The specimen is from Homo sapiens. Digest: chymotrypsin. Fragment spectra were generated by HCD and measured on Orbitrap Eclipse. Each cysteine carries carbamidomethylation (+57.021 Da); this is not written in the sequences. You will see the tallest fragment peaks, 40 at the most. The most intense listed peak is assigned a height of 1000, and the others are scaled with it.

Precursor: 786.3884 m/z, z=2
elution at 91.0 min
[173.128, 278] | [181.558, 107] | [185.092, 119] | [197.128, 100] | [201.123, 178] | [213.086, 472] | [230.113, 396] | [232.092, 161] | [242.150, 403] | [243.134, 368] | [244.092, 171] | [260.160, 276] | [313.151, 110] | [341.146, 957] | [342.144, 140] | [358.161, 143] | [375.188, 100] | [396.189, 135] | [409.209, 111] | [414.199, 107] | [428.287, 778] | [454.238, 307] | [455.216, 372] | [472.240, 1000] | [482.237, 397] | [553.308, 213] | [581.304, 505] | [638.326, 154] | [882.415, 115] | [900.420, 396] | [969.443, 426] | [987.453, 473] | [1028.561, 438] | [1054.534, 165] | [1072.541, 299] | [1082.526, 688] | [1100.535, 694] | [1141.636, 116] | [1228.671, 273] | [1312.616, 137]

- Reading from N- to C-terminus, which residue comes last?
  The residue is leucine or isoleucine (L/I).

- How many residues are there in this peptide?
  15 residues in total.

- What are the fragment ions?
  y2 = 260.160; y3 = 375.188; y4 = 472.240; b2 = 201.123; b5 = 482.237; b6 = 581.304; b7 = 638.326; b9 = 900.420; b10 = 987.453; b11 = 1100.535; b13 = 1312.616; y2-18 = 242.150; y2-17 = 243.134; y3-17 = 358.161; y4-17 = 455.216; b9-18 = 882.415; b10-18 = 969.443; b11-18 = 1082.526; a2 = 173.128; a5 = 454.238; a6 = 553.308; a11 = 1072.541; int(PD-28) = 185.092; int(PD) = 213.086; int(DQ) = 244.092; int(PDQ) = 341.146

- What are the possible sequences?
  SLSGHVGFDSLPDQL (confidence 99%)

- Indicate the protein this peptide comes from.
  Septin-11 (SEPTIN11, Q9NVA2), residues 17 to 31.

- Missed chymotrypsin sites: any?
  The enzyme failed to cut after L2 and F8, giving a count of 2.